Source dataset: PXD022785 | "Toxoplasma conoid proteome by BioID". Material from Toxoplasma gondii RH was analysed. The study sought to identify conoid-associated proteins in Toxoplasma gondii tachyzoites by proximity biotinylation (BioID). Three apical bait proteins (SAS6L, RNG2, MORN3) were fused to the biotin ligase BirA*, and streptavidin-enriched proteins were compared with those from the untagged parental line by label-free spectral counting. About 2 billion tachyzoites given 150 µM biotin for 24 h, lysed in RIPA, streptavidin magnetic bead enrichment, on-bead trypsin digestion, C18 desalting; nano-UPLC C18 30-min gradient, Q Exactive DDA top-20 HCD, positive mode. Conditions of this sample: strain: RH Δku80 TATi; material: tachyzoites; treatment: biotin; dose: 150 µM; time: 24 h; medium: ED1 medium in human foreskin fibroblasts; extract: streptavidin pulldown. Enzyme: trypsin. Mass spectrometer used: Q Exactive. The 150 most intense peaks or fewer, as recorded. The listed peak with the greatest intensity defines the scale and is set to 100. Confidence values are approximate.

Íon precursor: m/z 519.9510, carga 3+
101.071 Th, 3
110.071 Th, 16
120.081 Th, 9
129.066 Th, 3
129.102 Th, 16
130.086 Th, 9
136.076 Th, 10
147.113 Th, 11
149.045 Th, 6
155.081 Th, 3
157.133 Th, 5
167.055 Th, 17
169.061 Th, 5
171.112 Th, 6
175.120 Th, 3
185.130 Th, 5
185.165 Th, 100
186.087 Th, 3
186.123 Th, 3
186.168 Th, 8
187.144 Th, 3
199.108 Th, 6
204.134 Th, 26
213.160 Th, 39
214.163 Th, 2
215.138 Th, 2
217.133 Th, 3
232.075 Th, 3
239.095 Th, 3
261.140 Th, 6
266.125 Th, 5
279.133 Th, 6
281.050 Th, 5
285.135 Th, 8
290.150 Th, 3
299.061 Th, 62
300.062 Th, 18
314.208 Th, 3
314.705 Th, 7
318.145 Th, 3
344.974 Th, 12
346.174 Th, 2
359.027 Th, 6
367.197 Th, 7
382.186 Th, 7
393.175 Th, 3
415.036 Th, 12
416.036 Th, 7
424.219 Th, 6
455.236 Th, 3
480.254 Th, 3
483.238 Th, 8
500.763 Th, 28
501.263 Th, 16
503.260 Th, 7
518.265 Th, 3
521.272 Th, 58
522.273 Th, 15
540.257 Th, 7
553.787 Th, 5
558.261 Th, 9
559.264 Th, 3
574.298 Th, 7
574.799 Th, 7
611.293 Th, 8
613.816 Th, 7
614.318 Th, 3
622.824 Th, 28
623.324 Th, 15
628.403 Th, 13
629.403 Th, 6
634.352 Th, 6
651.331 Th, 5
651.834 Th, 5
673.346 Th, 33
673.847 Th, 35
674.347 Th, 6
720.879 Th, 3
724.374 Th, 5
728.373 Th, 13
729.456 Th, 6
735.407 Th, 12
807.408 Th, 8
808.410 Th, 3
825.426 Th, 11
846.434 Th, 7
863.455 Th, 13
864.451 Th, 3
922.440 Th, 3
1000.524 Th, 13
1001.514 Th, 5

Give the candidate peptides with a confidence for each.
VITPFHQTLPGYGK (99%)

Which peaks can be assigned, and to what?
imm. Q at 101.071 | imm. H at 110.071 | imm. F at 120.081 | y1-H2O at 129.102 | y1-NH3 at 130.086 | imm. Y at 136.076 | y1 at 147.113 | internal-PG at 155.081 | internal-TP-CO at 171.112 | a2 at 185.165 | y2-H2O at 186.123 | a2 M+1 at 186.168 | internal-IT-CO at 187.144 | internal-TP at 199.108 | y2 at 204.134 | b2 at 213.160 | b2 M+1 at 214.163 | internal-IT at 215.138 | y5²⁺ at 261.140 | internal-HQ at 266.125 | internal-FH at 285.135 | b3 at 314.208 | internal-PGY at 318.145 | internal-TPF at 346.174 | y3 at 367.197 | internal-PFH at 382.186 | y4 at 424.219 | internal-HQTL at 480.254 | internal-TPFH at 483.238 | y9²⁺ at 500.763 | y9²⁺ M+1 at 501.263 | y10²⁺ at 574.298 | y10²⁺ M+1 at 574.799 | internal-PFHQT at 611.293 | y11-H2O²⁺ at 613.816 | y11-H2O²⁺ M+1 at 614.318 | y11²⁺ at 622.824 | y11²⁺ M+1 at 623.324 | y6 at 634.352 | y12²⁺ at 673.346 | y12²⁺ M+1 at 673.847 | y12²⁺ M+2 at 674.347 | y13-H2O²⁺ at 720.879 | internal-PFHQTL at 724.374 | y7 at 735.407 | y8-NH3 at 846.434 | y8 at 863.455 | y8 M+1 at 864.451 | y9 at 1000.524

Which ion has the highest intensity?
Identity of m/z 185.165: a2 - the first 2 residues (VI), charge 1+, minus CO.

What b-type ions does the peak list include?
b2 and b3.

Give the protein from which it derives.
Inner membrane complex protein 24 (BN1205_076000, B9PL40), residues 149 to 162.

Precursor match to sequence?
A theoretical m/z of 519.9523 puts the error at -2.5 ppm.